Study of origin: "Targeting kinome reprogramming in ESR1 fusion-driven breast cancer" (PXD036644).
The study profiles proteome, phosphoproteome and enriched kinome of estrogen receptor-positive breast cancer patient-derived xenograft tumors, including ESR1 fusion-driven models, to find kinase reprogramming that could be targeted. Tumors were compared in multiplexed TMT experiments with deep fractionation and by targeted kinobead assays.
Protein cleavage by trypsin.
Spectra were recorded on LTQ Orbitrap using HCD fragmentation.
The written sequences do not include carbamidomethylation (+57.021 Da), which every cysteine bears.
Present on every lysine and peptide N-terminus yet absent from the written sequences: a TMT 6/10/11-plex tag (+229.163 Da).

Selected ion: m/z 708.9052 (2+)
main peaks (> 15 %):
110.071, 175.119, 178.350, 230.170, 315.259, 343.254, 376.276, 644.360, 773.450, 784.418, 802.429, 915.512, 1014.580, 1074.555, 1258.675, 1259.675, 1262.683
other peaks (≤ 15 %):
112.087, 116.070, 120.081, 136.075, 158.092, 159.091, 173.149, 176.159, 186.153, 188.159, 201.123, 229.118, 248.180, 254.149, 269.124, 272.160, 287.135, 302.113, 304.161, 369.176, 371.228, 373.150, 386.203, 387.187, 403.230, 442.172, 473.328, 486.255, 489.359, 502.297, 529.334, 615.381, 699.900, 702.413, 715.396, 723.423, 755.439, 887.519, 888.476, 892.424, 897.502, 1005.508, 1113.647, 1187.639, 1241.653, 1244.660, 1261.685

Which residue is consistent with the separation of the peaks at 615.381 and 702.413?
The match is serine (S): gap 87.032, residue mass 87.032.

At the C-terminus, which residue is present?
It is arginine (R).

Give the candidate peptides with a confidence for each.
{"IWDASLVVER": "99%"}

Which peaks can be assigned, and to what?
230.17: cleaved tag | 773.45: y7+ | 175.12: y1+ | 1074.56: y9+ | 802.43: b5+ | 644.36: b3+ | 915.51: b6+ | 343.25: b1+ | 315.26: a1+ | 1014.58: b7+ | 784.42: b5-H2O+ | 715.40: b4+ | 888.48: y8+ | 897.50: b6-H2O+ | 287.14: y2-NH3+ | 887.52: a6+ | 529.33: b2+ | 159.09: immonium W | 158.09: y1-NH3+ | 254.15: internal-ASL-H2O | 403.23: y3+ | 386.20: y3-NH3+ | 201.12: internal-SL | 702.41: y6+ | 302.11: internal-WD | 229.12: internal-VE | 371.23: internal-ASLV | 502.30: y4+ | 304.16: y2+ | 373.15: internal-WDA | 1113.65: b8+ | 272.16: internal-ASL | 387.19: internal-DASL | 699.90: parent-H2O++ | 615.38: y5+ | 755.44: y7-H2O+ | 112.09: immonium R-NH3

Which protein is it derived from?
Nuclear pore complex protein Nup155 (NUP155, O75694, Homo sapiens), residues 677 to 686; the same sequence is also encoded elsewhere (other genes: 1).

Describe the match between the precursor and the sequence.
Theory gives m/z 708.9061; the error is then -1.2 ppm.

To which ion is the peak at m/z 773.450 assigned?
m/z: 773.450 | Ion: y7+ | Description: the last 7 residues (ASLVVER), charge 1+

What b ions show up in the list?
b1, b2, b3, b4, b5, b6, b7 and b8.